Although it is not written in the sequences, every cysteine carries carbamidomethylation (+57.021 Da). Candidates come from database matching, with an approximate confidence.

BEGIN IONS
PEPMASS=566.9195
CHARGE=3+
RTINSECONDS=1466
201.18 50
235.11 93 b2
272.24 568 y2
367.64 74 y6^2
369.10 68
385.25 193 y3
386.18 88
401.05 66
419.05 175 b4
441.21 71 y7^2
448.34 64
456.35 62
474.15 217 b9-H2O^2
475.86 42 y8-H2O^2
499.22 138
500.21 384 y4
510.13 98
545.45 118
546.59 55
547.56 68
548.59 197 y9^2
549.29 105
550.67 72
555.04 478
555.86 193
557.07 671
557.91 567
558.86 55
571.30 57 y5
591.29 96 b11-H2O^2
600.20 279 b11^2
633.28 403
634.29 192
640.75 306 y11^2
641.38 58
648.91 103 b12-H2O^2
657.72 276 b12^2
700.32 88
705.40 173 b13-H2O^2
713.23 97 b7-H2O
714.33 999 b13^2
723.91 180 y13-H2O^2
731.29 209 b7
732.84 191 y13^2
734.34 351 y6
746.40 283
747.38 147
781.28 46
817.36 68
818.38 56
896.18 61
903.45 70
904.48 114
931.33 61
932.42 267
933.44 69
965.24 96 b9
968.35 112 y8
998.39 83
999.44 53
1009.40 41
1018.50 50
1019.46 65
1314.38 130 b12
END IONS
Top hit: M[Oxidation]SPSPSQSM[Oxidation]YADIPR (confidence 99%)
Mods: oxidation on M1 and oxidation on M9
Calculated monoisotopic mass: 1697.7389 Da
Mass error: -1.3 ppm
Share of listed intensity explained: 52%
Bonds covered: 10 of 14
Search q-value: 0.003
Order taken from the database: M1-S2, P3-S4, P5-S6, P14-R15

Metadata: Origin (species): Arabidopsis thaliana. Sample details: genotype: transgenic YFP-NPH3; extract: GFP-Trap immunoprecipitate. The protein sample was treated with trypsin for digestion. The mass spectrometer used was LTQ Orbitrap, with CID as the fragmentation method. Fragment m/z values are accurate only to about 0.5.